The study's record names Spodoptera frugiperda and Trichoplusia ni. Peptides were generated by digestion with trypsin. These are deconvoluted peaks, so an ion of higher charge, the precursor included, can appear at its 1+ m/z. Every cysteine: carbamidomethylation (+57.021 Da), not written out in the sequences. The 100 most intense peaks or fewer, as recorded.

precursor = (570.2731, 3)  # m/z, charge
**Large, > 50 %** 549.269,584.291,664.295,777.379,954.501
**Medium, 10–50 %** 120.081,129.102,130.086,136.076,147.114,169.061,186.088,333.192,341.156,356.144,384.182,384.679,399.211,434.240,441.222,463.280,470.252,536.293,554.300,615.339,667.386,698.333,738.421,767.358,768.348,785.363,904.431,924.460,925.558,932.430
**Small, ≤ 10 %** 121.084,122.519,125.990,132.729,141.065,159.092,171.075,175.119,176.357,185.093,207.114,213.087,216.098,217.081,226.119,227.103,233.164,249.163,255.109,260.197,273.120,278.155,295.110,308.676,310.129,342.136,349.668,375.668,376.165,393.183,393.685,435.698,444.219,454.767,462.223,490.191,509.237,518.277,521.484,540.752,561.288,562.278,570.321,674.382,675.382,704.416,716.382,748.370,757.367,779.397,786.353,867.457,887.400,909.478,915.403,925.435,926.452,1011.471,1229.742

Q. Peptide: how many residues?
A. Length: 14 residues.

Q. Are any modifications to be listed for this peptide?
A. Yes, the peptide carries deamidation on N11.

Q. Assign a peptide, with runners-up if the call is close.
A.
1. RQNANNSFIDN[Deamidated]TWK (secure, 99%)

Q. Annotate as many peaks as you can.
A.
* 777.379 = y6
* 664.295 = y5
* 549.269 = y4
* 584.291 = b5
* 120.081 = F immonium
* 698.333 = b6
* 785.363 = b7
* 434.240 = y3
* 924.460 = y7
* 333.192 = y2
* 147.114 = y1
* 932.430 = b8
* 767.358 = b7-H2O
* 470.252 = b4
* 186.088 = int. NA
* 768.348 = b7-NH3
* 399.211 = b3
* 384.679 = b7-NH3++
* 129.102 = y1-H2O
* 384.182 = b7-H2O++
* 130.086 = y1-NH3
* 341.156 = b6-NH3++
* 915.403 = b8-NH3
* 159.092 = W immonium
* 757.367 = a7
* 217.081 = int. N[Deamidated]T
* 1011.471 = y8
* 393.183 = b7++
* 349.668 = b6++
* 121.084 = F immonium 13C

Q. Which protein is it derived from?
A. Eukaryotic translation initiation factor 4 gamma 3 isoform X1 (LOC113495640, A0A7E5VPR5, Trichoplusia ni), residues 1295 to 1308.

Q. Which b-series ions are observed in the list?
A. b3, b4, b5, b6, b7 and b8.